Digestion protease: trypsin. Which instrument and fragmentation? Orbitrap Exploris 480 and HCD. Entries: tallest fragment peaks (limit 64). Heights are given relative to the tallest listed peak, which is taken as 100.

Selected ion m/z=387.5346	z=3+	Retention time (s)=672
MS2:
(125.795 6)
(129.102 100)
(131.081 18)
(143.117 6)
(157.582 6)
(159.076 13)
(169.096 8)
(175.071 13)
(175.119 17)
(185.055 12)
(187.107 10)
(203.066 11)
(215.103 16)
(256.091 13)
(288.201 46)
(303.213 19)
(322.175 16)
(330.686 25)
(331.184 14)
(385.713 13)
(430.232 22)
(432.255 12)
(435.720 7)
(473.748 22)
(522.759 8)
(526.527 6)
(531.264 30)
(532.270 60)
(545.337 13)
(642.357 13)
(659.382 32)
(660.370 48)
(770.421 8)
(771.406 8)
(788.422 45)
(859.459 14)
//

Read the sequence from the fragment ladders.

The precursor ion (m/z 387.5346, charge 3+) has a neutral mass of 1159.582 Da.

From the C-terminus, the y series, with water plus one proton (19.018) as its origin:
y1 175.119: +156.101 = R
y2 303.213: +128.094 = K
y3 432.255: +129.042 = E
y4 545.337: +113.082 = L/I
y5 659.382: +114.045 = N
y6 788.422: +129.040 = E
y7 859.459: +71.037 = A
MH+ - last y ion: 301.13 = an open gap

Result: [301.13 Da]AENLEKR, incomplete where a mass is shown. I and L are not distinguished.

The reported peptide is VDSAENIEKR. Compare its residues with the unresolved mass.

- VDS: calculated 301.127, observed 301.13
Whole peptide: calculated 1159.583 Da, measured 1159.582.

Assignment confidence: almost certain
Peak annotations: 788.422 -> y6, 659.382 -> y5, 531.264 -> y9^2, 473.748 -> y8^2, 430.232 -> y7^2, 303.213 -> y2, 131.081 -> int(SA-28), 175.119 -> y1, 215.103 -> b2, 859.459 -> y7, 642.357 -> y5-17, 385.713 -> y6-18^2, 175.071 -> int(DS-28), 545.337 -> y4, 159.076 -> int(SA), 432.255 -> y3, 185.055 -> int(DS-18), 203.066 -> int(DS), 187.107 -> a2, 770.421 -> y6-18, 771.406 -> y6-17